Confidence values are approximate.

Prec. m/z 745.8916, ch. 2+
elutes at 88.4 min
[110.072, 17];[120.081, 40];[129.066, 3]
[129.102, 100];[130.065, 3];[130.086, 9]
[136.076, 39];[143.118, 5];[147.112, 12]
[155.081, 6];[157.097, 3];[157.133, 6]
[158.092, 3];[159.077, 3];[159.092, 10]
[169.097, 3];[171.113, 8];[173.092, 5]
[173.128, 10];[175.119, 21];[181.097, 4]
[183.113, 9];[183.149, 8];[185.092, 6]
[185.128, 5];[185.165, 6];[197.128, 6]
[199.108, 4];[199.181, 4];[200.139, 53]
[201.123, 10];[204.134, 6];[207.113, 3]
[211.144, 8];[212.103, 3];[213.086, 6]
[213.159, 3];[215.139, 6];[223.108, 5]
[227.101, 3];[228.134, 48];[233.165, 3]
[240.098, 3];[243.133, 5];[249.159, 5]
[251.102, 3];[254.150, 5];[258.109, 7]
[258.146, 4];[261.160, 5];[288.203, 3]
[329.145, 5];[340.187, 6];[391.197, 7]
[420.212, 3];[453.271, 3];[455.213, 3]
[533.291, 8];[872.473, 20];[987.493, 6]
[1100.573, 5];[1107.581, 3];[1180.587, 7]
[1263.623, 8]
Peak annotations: 147.112 y1 +K, 204.134 y2 +G, 420.212 y4 +SE, 533.291 y5 +L, 872.473 y8 +PLE, 987.493 y9 +D, 1100.573 y10 +L, 157.097 b1 +(+57.02)-V, 228.134 b2 +A, 391.197 b3 +Y, 130.086 y1-NH3, 129.102 a1, 200.139 a2, 173.128 internal-LS-CO, 183.113 internal-LS-H2O, 183.149 internal-PL-CO, 185.092 internal-DP-CO, 201.123 internal-LS, 211.144 internal-PL, 213.086 internal-DP, 215.139 internal-LE-CO, 243.133 internal-LE, 340.187 internal-PLE, 453.271 internal-PLEL, 455.213 internal-DPLE, 136.076 imm. Y
Candidate sequences:
* (+57.02)-VAYLDPLELSEGK, 90%
PTMs: carbamidomethylation on the N-terminus | Intensity explained: 63% | Cleavages seen: 9 of 12 | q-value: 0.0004 | From protein: Basal cell adhesion molecule (BCAM, P50895) | Residues: 358-370

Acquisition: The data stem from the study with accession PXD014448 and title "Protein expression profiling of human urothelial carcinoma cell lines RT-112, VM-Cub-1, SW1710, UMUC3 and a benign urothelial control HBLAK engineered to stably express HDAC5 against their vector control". Sample source (organism): Homo sapiens. Sample details: strain: HBLAK; material: cultured cells; genotype: empty vector control; health: benign urothelial; medium: CnT-Prime epithelial culture medium. Enzymatic digestion was performed using trypsin. Fragmentation by HCD; spectra measured on Q Exactive.